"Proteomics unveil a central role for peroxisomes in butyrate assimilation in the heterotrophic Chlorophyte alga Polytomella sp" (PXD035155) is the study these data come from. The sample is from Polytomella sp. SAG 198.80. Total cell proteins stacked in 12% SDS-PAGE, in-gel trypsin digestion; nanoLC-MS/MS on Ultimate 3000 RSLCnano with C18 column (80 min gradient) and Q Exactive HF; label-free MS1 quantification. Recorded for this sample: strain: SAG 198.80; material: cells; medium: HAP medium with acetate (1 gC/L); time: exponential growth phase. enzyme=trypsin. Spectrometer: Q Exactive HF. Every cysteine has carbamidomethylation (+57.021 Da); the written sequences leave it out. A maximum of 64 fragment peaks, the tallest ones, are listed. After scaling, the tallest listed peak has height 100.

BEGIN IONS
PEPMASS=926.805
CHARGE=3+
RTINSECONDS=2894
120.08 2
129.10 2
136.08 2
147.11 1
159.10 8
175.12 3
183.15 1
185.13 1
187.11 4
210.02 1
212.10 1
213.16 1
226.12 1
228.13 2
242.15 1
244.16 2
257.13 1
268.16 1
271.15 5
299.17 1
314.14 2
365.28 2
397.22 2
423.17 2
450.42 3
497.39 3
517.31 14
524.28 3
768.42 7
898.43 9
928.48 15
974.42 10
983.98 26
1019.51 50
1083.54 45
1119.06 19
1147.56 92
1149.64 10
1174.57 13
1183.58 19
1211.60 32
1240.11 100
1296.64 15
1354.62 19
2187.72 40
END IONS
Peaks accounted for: 175.12 -> y1, 517.31 -> y4, 1149.64 -> y9, 768.42 -> y13^2+, 983.98 -> y17^2+, 1019.51 -> y18^2+, 1083.54 -> y19^2+, 1119.06 -> y20^2+, 1147.56 -> y21^2+, 1211.60 -> y23^2+, 1240.11 -> y24^2+, 1296.64 -> y25^2+, 187.11 -> b2, 1174.57 -> y22-NH3^2+, 524.28 -> b7-H2O, 185.13 -> int. AL, 213.16 -> int. VL, 228.13 -> int. LGG, 257.13 -> int. GAQ, 299.17 -> int. LGGA, 314.14 -> int. QAN, 120.08 -> immonium F
Match: SVLGGAGAQANSTESALDRFTIDLTQR (probable)
PTMs: none
Explained intensity: 75%
Bond coverage: 12 of 26
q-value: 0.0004
Measured neutral mass: 2777.393 Da
Order not fixed by the main ion series: S1-V2, G5-A6, N11-E14, S15-D18, R19-D23, L24-Q26